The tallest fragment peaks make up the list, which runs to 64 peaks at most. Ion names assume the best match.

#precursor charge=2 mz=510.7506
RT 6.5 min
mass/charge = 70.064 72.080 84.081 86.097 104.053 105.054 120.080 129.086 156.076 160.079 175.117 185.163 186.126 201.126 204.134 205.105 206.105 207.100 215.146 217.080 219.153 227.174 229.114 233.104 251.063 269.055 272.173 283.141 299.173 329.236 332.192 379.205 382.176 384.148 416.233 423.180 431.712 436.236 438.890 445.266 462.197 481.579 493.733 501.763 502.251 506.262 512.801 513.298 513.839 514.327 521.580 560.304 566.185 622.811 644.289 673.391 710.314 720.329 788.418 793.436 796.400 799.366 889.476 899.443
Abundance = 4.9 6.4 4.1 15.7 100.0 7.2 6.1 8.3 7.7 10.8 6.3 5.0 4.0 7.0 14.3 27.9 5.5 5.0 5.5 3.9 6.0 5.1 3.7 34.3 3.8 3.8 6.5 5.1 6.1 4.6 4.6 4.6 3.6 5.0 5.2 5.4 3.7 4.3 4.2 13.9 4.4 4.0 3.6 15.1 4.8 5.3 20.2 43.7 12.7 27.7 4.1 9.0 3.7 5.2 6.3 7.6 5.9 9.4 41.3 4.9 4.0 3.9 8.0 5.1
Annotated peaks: 204.134 (y2 +GK), 332.192 (y3 +Q), 560.304 (y5 +DL), 673.391 (y6 +L), 788.418 (y7 +D), 889.476 (y8 +T), 186.126 (y2-18), 436.236 (y8-18^2+), 799.366 (b7-18), 299.173 (int. LQG), 84.081 (imm(K-17)), 86.097 (imm(L/I)), 104.053 (imm(M))
Assignment: MTDLDLQGK
Estimated probability: 0.99
Mods: none | Chemical formula: C42H73N11O16S | Calculated mass: 1019.4957 Da | Matched intensity: 34% | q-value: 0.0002 | Source protein: Phosphoglycerate kinase (pgk, Q88D64) | Location: 6-14 | Taxon: Pseudomonas putida | Order not fixed by the main ion series: D5-L6, G8-K9

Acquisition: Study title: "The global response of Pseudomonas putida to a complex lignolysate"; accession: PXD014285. Species: Pseudomonas putida KT2440. The digest was prepared with trypsin. Which instrument? 6550 iFunnel Q-TOF LC/MS.